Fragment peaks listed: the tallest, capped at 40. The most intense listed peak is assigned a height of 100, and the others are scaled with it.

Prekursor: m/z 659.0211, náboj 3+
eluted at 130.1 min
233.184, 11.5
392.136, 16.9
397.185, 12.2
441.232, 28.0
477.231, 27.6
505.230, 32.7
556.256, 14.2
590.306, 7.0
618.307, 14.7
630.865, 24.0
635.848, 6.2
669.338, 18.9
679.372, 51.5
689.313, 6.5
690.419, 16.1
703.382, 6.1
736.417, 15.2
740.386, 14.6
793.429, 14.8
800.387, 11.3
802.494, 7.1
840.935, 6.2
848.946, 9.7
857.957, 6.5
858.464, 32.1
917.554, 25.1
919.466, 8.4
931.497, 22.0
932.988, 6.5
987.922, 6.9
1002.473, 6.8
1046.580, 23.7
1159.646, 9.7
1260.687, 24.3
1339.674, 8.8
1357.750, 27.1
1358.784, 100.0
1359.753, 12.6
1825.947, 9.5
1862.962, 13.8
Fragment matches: int PTLE 441.23 | a4 477.23 | b4 505.23 | int PTLED 556.26 | b5 618.31 | y11^2+ 630.87 | int PTLEDL 669.34 | y12^2+ 679.37 | y14^2+ 793.43 | y7 802.49 | y15-H2O^2+ 848.95 | y15^2+ 857.96 | y16^2+ 931.50 | y9 1046.58 | y10 1159.65 | y11 1260.69 | b12-H2O 1339.67 | y12 1357.75
Peptide call: IFEDIPTLEDLAETLKK
ID confidence: secure
Other contenders: -
Chemical formula: C90H147N19O30 | Calculated monoisotopic mass: 1974.0561 Da | Bonds covered: 9 of 16 | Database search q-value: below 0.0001 | Protein match: Gamma-interferon-inducible protein 16 (IFI16, Q16666) | Organism: Homo sapiens | Measured neutral mass: 1974.041 Da | Order not fixed by the main ion series: E9-D10, L11-K17

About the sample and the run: The sample material stems from Homo sapiens. Sample details: material: esophageal biopsy. The digesting enzyme was trypsin. Note that the instrument was timsTOF Pro 2.